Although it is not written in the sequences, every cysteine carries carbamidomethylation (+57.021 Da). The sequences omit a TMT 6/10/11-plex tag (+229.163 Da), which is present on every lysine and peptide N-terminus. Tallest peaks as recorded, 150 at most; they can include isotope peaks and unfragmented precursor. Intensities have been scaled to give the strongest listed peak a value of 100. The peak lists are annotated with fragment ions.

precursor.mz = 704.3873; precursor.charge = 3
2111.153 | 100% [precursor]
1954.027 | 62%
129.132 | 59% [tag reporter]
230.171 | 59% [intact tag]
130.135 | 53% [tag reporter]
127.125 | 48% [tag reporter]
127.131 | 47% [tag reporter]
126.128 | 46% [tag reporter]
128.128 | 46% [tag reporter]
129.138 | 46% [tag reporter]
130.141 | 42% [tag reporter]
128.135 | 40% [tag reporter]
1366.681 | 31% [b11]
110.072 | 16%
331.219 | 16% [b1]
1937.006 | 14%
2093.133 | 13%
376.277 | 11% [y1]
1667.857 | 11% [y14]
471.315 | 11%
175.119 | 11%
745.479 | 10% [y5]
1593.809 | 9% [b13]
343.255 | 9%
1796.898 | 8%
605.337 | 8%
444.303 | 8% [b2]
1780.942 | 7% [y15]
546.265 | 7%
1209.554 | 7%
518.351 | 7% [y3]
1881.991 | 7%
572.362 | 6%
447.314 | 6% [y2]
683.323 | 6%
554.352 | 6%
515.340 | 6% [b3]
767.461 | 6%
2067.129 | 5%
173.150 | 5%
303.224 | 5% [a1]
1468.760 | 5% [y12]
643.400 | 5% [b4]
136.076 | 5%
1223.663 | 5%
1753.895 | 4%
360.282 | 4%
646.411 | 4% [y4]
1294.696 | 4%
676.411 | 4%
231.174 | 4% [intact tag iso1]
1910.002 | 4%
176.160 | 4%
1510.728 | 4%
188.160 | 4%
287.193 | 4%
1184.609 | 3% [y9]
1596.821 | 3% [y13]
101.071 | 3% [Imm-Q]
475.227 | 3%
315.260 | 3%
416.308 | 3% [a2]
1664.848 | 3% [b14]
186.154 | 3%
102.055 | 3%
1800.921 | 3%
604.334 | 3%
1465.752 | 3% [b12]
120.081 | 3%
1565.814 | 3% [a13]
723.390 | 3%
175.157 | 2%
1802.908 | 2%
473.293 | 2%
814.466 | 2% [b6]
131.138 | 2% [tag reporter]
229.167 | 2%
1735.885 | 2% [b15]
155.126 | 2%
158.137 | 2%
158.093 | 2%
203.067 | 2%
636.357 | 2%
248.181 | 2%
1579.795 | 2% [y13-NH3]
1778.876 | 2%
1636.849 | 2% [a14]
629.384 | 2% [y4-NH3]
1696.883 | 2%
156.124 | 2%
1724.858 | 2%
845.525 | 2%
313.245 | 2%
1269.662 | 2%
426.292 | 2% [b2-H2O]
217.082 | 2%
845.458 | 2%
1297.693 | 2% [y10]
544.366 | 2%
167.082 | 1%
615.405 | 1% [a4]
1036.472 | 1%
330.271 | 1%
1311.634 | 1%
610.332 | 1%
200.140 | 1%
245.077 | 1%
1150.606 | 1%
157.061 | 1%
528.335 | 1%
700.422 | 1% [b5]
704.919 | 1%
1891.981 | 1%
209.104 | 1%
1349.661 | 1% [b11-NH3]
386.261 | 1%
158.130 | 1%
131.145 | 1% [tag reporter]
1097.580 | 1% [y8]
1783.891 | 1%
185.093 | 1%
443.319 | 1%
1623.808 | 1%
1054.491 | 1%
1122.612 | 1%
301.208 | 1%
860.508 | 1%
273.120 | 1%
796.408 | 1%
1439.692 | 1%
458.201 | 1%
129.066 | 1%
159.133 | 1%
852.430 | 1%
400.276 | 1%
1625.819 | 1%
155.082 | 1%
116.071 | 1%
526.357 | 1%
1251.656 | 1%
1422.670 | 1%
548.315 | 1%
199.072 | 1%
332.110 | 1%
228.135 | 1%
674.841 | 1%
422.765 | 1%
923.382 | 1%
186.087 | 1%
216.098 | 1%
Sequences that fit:
- TIAQGNLSNTDVQAAK, carrying a sodium ion in place of a proton (+21.982 Da) at an undetermined site - probable

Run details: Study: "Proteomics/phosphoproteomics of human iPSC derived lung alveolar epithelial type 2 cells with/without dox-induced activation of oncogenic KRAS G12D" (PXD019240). Biological source: Homo sapiens. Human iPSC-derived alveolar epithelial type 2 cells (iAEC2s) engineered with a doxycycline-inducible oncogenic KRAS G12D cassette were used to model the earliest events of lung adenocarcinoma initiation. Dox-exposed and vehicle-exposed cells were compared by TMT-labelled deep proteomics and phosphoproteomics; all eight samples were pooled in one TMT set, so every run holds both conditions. Experimental condition: strain: iPSC line with NKX2-1 GFP and SFTPC tdTomato reporters; material: iPSC-derived alveolar epithelial type 2 cells; genotype: doxycycline-inducible KRAS G12D in AAVS1; extract: whole proteome; tmt mix: doxycycline vs vehicle. Protein cleavage by trypsin. MS used: Q Exactive HF-X. Note that fragments of known charge are reported as if singly charged.